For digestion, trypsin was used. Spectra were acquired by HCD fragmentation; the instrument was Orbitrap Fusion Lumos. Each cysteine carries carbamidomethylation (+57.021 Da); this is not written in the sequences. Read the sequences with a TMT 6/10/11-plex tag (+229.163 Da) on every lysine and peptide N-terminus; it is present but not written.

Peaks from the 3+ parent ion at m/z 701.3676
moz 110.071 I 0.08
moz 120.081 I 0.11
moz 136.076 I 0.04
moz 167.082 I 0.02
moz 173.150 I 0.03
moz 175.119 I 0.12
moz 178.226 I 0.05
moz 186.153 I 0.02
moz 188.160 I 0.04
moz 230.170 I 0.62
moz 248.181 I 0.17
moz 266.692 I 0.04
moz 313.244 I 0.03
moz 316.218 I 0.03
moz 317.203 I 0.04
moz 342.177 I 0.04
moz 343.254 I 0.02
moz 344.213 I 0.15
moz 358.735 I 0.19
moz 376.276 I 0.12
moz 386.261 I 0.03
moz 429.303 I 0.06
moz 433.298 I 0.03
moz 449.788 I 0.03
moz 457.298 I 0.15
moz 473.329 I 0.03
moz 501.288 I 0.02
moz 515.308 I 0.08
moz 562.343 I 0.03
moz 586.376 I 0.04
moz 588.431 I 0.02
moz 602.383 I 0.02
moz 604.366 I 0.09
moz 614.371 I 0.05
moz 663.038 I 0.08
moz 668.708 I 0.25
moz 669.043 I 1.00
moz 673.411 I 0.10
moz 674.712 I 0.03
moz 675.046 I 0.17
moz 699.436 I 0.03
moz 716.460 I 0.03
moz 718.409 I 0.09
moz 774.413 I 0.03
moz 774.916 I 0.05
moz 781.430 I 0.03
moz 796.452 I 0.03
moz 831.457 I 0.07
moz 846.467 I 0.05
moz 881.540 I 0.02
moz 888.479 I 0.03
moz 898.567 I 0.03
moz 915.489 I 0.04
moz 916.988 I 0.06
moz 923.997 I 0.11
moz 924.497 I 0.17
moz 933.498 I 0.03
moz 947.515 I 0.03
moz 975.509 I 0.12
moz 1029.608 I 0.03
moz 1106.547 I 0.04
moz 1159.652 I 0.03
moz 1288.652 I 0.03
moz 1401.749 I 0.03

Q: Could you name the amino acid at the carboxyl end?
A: R = arginine.

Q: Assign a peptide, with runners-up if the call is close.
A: NLFNQEMLS[+79.9663]PSKR (99%)

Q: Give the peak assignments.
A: 120.081 (immonium F); 175.119 (y1); 230.170 (intact tag); 266.692 (y2++); 316.218 (a1); 344.213 (b1); 358.735 (y4++); 429.303 (a2); 449.788 (y6-H3PO4++); 457.298 (b2); 515.308 (y7-H3PO4++); 602.383 (y3-NH3); 604.366 (b3); 668.708 (precursor-H3PO4+++); 699.436 (y4-NH3); 716.460 (y4); 718.409 (b4); 774.413 (y11-H3PO4++); 846.467 (b5); 898.567 (y6-H3PO4); 947.515 (a6); 975.509 (b6); 1029.608 (y7-H3PO4); 1106.547 (b7); 1288.652 (b9-H3PO4)